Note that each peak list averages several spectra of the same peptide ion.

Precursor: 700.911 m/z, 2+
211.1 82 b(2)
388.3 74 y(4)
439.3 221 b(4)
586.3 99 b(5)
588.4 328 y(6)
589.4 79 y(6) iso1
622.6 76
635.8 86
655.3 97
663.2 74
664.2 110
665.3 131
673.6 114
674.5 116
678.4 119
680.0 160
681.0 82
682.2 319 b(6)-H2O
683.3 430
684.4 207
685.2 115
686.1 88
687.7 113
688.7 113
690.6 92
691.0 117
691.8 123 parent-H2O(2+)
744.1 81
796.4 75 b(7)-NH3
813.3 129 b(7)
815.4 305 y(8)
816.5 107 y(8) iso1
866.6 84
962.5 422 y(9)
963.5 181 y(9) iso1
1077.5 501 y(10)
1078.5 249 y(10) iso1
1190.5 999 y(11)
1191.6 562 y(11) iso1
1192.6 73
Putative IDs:
  PILDFNISLAVAK [99%]
Calculated monoisotopic mass: 1399.8075 Da
Explained intensity: 64%
Protein: Na(+)/H(+) exchange regulatory cofactor NHE-RF1 (Nherf1, Q9JJ19)
Taxon: Rattus norvegicus
Residues whose order the peaks leave open: P1-I2, N6-I7, S8-L9, A10-K13

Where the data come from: The sample was taken from Rattus norvegicus. Fragmentation | CID. The fragment scans are low resolution (about ±0.5 m/z).